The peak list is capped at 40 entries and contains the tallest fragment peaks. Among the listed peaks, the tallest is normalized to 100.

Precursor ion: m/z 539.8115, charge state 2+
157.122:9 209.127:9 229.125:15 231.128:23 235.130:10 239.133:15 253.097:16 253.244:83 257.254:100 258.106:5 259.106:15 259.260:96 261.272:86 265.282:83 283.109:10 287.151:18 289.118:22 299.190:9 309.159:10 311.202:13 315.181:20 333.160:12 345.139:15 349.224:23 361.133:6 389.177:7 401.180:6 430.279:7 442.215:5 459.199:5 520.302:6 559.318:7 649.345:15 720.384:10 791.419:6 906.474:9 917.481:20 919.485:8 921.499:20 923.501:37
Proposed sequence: [TMTpro]-SQEAALR - 90%
Modifications: a TMTpro tag on the N-terminus; Calculated monoisotopic mass: 1077.6103 Da; Explained intensity: 6%; Cleavages seen: 4 of 6; Observed mass: 1077.608 Da
Ion assignments: 430.279 is y4; 559.318 is y5; 520.302 is b2; 649.345 is b3; 720.384 is b4; 791.419 is b5

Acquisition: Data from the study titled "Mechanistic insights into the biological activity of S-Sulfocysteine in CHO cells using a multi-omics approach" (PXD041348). Sample origin: Cricetulus griseus. Recorded for this sample: run type: fraction series; strain: CHO-K1 GS; material: cells; extract: tryptic peptides, high pH reversed-phase fraction; fraction: fraction 1. Proteolysis was carried out with trypsin. Measurements were performed with timsTOF Pro as the instrument.